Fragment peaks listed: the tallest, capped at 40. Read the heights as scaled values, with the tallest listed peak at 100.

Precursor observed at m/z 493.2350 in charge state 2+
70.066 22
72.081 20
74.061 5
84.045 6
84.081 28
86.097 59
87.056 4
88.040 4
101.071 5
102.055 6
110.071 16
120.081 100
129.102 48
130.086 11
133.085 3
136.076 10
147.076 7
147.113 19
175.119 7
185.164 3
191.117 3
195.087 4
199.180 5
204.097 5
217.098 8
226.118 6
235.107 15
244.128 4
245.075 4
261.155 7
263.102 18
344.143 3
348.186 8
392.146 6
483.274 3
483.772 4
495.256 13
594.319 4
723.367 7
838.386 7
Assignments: 147.113 y1 +K; 261.155 y2 +N; 348.186 y3 +S; 495.256 y4 +F; 594.319 y5 +V; 723.367 y6 +E; 838.386 y7 +D; 263.102 b2 +FD; 392.146 b3 +E; 129.102 y1-H2O; 130.086 y1-NH3; 244.128 y2-NH3; 235.107 a2; 245.075 int(DE); 344.143 int(DEV); 72.081 imm. V; 84.045 imm. E-H2O; 84.081 imm. K-NH3; 87.056 imm. N; 88.040 imm. D; 102.055 imm. E; 120.081 imm. F
Hits:
1. FDEVFSNK	99%
Modifications: none
Calculated monoisotopic mass: 984.4553 Da
Precursor mass error: +0.2 ppm
Bond coverage: 7 of 7
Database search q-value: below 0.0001
Protein match: Wings apart-like protein homolog (WAPL, Q7Z5K2)
Protein's organism: Homo sapiens
Observed mass: 984.455 Da

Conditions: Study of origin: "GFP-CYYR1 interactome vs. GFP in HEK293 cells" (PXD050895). Biological source: Homo sapiens. Digest: trypsin. Spectra were acquired by HCD fragmentation; the instrument was Q Exactive HF-X.